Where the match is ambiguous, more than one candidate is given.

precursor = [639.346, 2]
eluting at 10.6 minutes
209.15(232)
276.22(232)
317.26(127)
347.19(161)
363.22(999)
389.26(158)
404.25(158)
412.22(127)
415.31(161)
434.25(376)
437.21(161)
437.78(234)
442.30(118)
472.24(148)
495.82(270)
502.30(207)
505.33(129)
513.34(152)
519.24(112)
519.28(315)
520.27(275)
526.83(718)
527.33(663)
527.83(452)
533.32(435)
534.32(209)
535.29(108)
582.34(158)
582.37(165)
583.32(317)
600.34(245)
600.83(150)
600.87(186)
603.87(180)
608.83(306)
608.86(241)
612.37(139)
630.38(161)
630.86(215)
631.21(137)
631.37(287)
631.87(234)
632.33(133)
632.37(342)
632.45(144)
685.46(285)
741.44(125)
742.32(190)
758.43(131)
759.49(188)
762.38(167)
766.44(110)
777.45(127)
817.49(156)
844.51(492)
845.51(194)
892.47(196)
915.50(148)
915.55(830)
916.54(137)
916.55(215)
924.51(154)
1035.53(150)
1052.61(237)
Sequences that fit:
- [Delta:H(2)C(2)]-AQHAVILDQEK [0.80]
Neutral mass: 1276.677 Da
What each peak is: b2-NH3 at 209.15 | y2 at 276.22 | b3 at 363.22 | y3 at 404.25 | b4 at 434.25 | a5 at 505.33 | y4 at 519.28 | y9^2 at 526.83 | b5 at 533.32 | b5 iso1 at 534.32 | prec-H2O^2 at 630.38 | y5 at 632.37 | b7-H2O at 741.44 | b7 at 759.49 | y7 at 844.51 | y7 iso1 at 845.51 | y8 at 915.55 | y8 iso1 at 916.54 | y9 at 1052.61

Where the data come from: The sample originates from Saccharomyces cerevisiae. Sample conditions: strain: BY4741; material: isolated vacuoles; genotype: vps35 deletion; time: stationary phase. Digestion: trypsin. The fragment scans are low resolution (about ±0.5 m/z).